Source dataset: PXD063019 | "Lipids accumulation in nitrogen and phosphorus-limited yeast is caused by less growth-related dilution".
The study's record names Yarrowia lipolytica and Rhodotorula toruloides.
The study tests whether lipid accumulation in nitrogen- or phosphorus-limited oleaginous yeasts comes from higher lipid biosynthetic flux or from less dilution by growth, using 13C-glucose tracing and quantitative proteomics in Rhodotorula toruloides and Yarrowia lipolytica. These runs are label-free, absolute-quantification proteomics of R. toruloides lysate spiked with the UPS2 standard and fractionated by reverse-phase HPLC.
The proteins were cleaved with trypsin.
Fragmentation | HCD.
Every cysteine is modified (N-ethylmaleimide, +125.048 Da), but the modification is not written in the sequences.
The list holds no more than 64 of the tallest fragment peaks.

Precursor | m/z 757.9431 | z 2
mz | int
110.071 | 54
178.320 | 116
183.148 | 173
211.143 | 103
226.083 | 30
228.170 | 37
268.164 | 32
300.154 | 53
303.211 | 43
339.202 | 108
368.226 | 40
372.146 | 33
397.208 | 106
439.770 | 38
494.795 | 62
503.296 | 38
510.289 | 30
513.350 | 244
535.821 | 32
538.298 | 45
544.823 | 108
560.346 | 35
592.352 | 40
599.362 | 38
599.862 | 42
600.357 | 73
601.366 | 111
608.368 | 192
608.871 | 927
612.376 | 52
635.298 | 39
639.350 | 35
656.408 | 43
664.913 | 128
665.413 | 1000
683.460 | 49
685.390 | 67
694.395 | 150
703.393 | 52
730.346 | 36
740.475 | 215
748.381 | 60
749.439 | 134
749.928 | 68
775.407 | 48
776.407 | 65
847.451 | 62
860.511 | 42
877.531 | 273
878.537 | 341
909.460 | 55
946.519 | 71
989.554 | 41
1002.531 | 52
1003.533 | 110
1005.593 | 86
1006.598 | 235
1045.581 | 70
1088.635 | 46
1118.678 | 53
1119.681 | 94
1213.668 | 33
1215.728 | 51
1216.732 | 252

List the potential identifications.
ADLPIQHGGIPLRK (0.99)

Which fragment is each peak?
y2	303.211
y4	513.350
y6	683.460
y7	740.475
y8	877.531
y9	1005.593
y9^2	503.296
y10	1118.678
y11	1215.728
y11^2	608.368
y12^2	664.913
b3	300.154
b4	397.208
b5	510.289
b7	775.407
b10	1002.531
y8-17	860.511
y11-17^2	599.862
precursor-17^2	749.439
internal GIP	268.164
internal PIQ	339.202
imm. H	110.071

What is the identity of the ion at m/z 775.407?
For m/z 775.407, the assignment is b7: the first 7 residues (ADLPIQH), charge 1+.

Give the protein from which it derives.
NADH dehydrogenase (Ubiquinone) 1 alpha subcomplex 9 (Rt10032_c08g3510, A0A511KGJ6, Rhodotorula toruloides), residues 359 to 372; number of other genes with the same peptide: 1.

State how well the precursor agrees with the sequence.
Calc. m/z 757.9437, error -0.8 ppm.

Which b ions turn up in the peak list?
b3, b4, b5, b7 and b10.